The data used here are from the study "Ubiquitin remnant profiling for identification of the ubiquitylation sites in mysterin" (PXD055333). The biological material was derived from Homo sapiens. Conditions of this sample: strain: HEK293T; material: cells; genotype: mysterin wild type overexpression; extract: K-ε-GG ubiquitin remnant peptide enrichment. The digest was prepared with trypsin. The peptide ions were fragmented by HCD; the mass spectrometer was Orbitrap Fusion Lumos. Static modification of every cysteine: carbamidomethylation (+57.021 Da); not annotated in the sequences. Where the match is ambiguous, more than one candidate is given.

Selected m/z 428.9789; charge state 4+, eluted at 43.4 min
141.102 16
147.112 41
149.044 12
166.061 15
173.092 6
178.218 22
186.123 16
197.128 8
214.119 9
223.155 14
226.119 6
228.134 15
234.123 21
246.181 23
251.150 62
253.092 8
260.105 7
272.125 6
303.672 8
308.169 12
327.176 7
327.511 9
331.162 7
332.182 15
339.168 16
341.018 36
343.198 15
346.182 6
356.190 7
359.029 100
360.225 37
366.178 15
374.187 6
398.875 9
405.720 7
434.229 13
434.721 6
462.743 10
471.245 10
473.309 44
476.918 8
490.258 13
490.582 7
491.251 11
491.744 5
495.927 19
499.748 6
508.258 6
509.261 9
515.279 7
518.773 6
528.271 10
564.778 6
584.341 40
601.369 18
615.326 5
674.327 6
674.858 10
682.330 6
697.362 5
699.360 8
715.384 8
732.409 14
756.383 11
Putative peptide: LHDK[GG]MK[GG]MQLNVK
Confidence: 90%
Error: +0.2 ppm; Share of listed intensity explained: 37%; Cleavages seen: 8 of 11; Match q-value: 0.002; From protein: E3 ubiquitin-protein ligase RNF213 (RNF213, Q63HN8); Location: 2005-2016; Taxon: Homo sapiens; Neutral mass: 1711.886 Da; Residues the ladder does not order: L1-H2, K4-K6
Marked peaks:
147.112 → y1
223.155 → a2
246.181 → y2
251.150 → b2
343.198 → y3-NH3
360.225 → y3
366.178 → b3
473.309 → y4
491.251 → b6++
584.341 → y5-NH3
601.369 → y5
615.326 → K[GG]MQL internal
715.384 → y6-NH3
732.409 → y6